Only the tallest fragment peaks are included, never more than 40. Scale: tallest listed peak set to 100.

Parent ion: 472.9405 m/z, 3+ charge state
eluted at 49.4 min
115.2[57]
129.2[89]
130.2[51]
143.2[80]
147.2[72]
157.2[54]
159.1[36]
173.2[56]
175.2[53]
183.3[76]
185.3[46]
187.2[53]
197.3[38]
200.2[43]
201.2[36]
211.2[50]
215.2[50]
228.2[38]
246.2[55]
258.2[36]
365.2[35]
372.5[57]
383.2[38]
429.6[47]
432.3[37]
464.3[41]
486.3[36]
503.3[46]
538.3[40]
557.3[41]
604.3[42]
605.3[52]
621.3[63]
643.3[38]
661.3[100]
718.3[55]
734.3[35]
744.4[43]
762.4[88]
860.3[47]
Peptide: AALTAAGVTGTASVVK (prob. 0.99)
Calculated monoisotopic mass: 1415.7984 Da
Precursor mass error: +0.9 ppm
Share of listed intensity explained: 26%
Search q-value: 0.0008
Neutral mass: 1415.800 Da
Residues the ladder does not order: A1-V8, S13-V14
Labelled peaks:
115.2  a(2)
147.2  y(1)
228.2  a(3) or y(2)-H2O
246.2  y(2)
432.3  y(4)
503.3  y(5)
604.3  y(6)
661.3  y(7)
762.4  y(8)

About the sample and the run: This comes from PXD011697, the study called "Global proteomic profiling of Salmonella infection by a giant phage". The origin of the sample is Salmonella phage SPN3US. Conditions of this sample: material: cells; medium: M9CA medium with glucose. Cleaved with trypsin. The experiment used Orbitrap Fusion Lumos as its mass spectrometer. Expect fragment mass errors of up to 0.5 m/z.